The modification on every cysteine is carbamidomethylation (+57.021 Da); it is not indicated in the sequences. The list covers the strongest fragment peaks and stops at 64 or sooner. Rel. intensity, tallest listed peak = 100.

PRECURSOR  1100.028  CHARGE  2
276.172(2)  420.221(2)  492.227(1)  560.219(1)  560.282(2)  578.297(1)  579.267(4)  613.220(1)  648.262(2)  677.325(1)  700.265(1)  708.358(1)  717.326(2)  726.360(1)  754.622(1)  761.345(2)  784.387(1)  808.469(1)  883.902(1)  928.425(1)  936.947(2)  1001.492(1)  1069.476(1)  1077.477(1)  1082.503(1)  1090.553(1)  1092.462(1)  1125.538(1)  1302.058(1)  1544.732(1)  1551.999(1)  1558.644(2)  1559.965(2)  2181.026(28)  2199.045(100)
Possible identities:
1. QAFDDAIAELDKLNEESYK: 60%
2. another sequence or form: 40%
Measured neutral mass: 2198.041 Da
Matched peaks: b6 648.262; b7 761.345; y9 1125.538; b14 1544.732; parent 2199.045

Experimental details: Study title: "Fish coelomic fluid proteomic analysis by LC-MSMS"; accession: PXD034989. Proteins were proteolysed with trypsin. Spectra were acquired on timsTOF Pro.